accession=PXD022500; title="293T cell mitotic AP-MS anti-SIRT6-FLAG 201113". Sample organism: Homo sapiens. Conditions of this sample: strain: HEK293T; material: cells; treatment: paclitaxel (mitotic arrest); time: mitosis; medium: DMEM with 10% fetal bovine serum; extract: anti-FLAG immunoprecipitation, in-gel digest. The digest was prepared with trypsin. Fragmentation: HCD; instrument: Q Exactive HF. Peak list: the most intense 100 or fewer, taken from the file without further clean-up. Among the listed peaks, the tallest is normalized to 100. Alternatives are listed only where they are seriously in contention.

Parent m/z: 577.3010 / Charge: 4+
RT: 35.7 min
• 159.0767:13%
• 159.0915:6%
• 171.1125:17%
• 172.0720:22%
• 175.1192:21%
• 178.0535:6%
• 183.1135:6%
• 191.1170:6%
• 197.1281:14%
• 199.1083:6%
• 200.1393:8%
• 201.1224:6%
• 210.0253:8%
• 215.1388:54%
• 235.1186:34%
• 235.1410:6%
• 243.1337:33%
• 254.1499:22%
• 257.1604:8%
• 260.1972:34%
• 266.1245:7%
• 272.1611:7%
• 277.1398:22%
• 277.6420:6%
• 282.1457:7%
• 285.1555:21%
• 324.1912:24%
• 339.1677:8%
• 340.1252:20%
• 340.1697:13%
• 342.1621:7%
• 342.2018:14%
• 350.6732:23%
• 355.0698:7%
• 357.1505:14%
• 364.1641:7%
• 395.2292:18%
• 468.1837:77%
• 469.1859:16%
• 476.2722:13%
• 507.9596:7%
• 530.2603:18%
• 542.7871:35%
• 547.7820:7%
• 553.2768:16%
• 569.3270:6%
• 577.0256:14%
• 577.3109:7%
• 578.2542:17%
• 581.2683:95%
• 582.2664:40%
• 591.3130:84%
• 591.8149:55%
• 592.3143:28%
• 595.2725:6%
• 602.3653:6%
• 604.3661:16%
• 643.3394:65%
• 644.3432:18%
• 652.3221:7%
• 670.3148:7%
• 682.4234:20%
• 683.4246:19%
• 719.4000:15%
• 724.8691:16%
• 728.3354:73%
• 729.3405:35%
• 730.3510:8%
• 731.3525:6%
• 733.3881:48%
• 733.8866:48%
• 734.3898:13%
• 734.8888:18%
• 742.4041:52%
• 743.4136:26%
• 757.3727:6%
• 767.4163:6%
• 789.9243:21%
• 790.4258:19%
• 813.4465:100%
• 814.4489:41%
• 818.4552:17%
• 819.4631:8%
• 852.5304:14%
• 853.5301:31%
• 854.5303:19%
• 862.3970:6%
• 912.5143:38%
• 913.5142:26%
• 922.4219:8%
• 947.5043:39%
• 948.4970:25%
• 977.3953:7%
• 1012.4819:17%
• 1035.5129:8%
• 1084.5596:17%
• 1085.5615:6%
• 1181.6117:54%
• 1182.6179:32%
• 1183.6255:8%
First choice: DSHQLFIGNLPHEVDKSELK
Confidence: high, 99%
Modifications: none | Formula: C102H160N28O33 | Calculated mass: 2305.1703 Da | Mass error: +2.0 ppm | Intensity explained: 49% | Bond coverage: 14 of 19 | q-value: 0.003 | Species: Homo sapiens
Fragment ions: b5 581.2683; y10^2+ 591.3130; b4 468.1837; b6 728.3354; y10^2+ 13C 591.8149; y10 1181.6117; y13^2+ 13C 733.8866; y13^2+ 733.3881; b5 13C 582.2664; y8 947.5043; b6 13C 729.3405; y9^2+ 542.7871; y2 260.1972; y10 13C 1182.6179; y10^2+ 13C2 592.3143; int(IGN) 285.1555; y14^2+ 789.9243; b3 340.1252; y14^2+ 13C 790.4258; y13^2+ 13C3 734.8888; int(PHEVD) 578.2542; b9 1012.4819; y7 818.4552; y9 1084.5596; b4 13C 469.1859; a5 553.2768; y13-NH3^2+ 724.8691; y5 604.3661; y6 719.4000; y4 476.2722; y13^2+ 13C2 734.3898; y10 13C2 1183.6255; y7 13C 819.4631; int(PHE) 364.1641; y9 13C 1085.5615